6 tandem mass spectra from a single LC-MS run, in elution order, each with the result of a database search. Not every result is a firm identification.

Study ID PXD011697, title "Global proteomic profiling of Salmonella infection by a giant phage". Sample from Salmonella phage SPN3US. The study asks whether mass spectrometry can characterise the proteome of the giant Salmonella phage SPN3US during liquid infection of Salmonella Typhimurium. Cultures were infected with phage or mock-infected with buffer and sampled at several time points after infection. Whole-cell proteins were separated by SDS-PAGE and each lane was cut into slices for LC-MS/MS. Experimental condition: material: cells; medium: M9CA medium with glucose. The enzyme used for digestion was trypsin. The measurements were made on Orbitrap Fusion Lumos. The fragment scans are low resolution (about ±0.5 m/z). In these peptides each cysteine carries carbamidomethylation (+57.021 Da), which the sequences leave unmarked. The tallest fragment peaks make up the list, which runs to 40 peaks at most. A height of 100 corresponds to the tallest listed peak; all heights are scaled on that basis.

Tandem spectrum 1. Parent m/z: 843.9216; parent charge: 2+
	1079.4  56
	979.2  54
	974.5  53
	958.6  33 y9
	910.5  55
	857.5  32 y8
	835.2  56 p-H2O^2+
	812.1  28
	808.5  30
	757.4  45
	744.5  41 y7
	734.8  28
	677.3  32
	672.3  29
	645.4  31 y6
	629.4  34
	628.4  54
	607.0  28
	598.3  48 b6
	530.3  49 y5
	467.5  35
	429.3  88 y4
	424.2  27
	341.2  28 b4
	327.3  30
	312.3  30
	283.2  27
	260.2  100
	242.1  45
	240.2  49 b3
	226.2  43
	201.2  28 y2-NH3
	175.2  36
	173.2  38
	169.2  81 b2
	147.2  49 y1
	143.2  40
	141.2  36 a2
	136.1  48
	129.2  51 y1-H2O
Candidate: (+26.02)-AAATQEMTLVDTPNAK
Reliability: 0.85
Mods: an acetaldehyde adduct on the N-terminus | Monoisotopic mass: 1685.8294 Da

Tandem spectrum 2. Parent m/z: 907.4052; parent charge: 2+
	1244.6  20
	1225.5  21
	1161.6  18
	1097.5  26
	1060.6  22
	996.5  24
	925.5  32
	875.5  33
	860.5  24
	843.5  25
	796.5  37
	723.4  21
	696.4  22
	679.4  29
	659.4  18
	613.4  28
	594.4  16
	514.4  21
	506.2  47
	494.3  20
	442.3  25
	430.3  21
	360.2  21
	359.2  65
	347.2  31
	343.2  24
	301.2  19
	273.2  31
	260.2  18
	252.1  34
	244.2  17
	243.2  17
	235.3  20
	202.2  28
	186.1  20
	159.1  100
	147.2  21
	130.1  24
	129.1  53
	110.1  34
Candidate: no reliable match

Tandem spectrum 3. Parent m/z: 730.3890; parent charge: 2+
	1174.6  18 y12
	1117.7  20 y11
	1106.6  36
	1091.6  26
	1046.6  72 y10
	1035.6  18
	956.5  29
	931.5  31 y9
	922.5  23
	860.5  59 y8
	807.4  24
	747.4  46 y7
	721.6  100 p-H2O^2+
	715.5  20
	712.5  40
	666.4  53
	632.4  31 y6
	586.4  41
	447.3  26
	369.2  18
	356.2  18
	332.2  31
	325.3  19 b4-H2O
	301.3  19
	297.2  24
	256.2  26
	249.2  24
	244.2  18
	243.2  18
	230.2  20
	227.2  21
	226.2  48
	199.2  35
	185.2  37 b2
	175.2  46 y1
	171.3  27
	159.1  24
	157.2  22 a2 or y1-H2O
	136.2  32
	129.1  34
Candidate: LATGAN(+0.98)ALDTATAIR
Reliability: 0.99
Mods: deamidation on N6 | Monoisotopic mass: 1458.7678 Da

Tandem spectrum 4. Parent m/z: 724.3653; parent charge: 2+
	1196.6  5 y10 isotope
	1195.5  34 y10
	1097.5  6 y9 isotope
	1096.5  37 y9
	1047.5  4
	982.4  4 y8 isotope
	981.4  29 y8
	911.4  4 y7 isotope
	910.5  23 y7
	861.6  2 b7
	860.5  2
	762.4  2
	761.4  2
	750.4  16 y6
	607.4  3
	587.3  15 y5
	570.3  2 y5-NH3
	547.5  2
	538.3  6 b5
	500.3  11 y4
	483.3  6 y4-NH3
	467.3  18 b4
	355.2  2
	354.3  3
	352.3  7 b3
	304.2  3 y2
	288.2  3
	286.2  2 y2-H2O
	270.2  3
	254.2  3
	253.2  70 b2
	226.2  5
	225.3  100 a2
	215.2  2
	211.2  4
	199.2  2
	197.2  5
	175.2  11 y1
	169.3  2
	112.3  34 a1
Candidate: (+26.02)-LLVDACYSPVER
Reliability: 0.85
Mods: an acetaldehyde adduct on the N-terminus | Monoisotopic mass: 1446.7177 Da

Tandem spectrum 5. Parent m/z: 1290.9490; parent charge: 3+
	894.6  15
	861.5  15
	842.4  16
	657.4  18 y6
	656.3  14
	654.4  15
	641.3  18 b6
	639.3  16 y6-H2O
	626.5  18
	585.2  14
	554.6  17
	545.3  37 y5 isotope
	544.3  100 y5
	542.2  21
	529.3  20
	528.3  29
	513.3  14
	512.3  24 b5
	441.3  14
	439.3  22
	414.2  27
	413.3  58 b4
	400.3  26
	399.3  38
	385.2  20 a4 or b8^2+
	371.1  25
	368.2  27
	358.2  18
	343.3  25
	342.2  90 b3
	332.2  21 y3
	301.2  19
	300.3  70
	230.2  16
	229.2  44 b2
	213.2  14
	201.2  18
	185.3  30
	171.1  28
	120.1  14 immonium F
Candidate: IDIAVEGADAFFPEIDRDVFQVDYTM(+15.99)THLPDGQK at M+2
Reliability: 0.55

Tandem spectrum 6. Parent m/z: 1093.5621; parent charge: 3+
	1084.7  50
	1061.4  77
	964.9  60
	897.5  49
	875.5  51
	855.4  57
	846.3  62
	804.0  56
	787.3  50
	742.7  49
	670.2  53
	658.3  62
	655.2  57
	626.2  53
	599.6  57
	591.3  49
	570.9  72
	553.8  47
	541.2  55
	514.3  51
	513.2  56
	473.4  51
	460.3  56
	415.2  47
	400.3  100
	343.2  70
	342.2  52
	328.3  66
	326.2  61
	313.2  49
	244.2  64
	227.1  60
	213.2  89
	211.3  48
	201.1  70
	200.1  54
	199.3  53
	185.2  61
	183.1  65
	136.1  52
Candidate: unidentified